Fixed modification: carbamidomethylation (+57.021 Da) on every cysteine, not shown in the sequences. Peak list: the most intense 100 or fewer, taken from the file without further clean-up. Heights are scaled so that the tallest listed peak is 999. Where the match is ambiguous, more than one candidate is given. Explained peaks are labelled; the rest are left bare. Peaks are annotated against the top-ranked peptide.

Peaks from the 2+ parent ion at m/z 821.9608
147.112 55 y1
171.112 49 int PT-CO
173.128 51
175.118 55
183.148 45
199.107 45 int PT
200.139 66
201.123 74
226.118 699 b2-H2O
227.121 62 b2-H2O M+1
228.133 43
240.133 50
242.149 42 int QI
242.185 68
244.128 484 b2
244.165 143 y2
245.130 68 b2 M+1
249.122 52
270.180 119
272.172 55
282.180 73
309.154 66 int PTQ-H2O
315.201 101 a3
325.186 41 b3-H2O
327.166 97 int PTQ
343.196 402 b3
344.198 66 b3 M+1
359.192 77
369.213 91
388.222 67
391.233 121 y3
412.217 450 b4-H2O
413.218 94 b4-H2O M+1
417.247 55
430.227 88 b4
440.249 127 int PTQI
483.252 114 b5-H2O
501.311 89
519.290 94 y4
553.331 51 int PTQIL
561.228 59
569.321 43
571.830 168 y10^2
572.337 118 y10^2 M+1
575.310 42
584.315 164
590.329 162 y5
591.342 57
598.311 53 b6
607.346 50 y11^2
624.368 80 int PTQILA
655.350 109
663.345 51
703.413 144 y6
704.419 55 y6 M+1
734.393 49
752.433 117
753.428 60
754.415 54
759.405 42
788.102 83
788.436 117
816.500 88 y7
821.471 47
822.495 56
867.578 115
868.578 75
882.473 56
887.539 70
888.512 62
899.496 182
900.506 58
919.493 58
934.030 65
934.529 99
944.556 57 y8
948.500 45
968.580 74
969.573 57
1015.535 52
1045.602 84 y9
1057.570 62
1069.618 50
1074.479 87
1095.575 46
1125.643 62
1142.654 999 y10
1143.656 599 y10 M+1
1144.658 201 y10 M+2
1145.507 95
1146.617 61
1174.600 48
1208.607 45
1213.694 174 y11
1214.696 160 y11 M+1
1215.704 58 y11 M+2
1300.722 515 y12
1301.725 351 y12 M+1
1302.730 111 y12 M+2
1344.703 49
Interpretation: [Carbamyl]-SLVSAPTQILAQFPK - 0.99
Modifications: carbamylation on the N-terminus
Chemical formula: C75H123N19O22
Calculated monoisotopic mass: 1641.9090 Da
Precursor error: -1.2 ppm
Bond coverage: 13 of 14
From protein: BRCA2-interacting transcriptional repressor EMSY (EMSY, Q7Z589)
Location: 388-402
Organism: Homo sapiens
Residues whose order the peaks leave open: S1-L2

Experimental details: The sample comes from Homo sapiens. Proteins were cut into peptides with trypsin. The fragments were produced by HCD.